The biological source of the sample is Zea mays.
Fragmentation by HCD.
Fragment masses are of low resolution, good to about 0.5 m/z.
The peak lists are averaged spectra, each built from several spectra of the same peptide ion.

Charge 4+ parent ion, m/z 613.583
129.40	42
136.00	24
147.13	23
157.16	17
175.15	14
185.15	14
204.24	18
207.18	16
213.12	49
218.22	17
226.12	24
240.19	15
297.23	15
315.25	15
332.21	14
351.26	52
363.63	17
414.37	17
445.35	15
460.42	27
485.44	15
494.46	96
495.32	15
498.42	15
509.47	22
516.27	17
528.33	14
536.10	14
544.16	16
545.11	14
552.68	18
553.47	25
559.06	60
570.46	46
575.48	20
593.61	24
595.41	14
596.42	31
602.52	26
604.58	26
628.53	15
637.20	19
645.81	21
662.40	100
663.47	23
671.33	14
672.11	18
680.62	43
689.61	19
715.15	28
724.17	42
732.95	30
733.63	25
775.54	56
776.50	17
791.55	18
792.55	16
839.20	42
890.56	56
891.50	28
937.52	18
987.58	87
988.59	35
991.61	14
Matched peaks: 147.13 y1, 213.12 b4++, 218.22 y2, 297.23 b3, 460.42 y4, 494.46 y9++, 509.47 b10++, 553.47 b5, 559.06 b11++, 575.48 y5, 593.61 b12-H2O++, 602.52 b12++, 662.40 y6, 663.47 y6 13C, 680.62 b14-H2O++, 689.61 b14++, 724.17 b15-H2O++, 732.95 b15++, 775.54 y7, 776.50 y7 13C, 839.20 b17++, 890.56 y8, 891.50 y8 13C, 987.58 y9, 988.59 y9 13C
Suggested sequence: KPAQKPKPAAVSSSSPDISDELAK - 99%
Mods: none
Elemental formula: C106H179N29O37
Calculated mass: 2450.3017 Da
Bonds covered: 15 of 23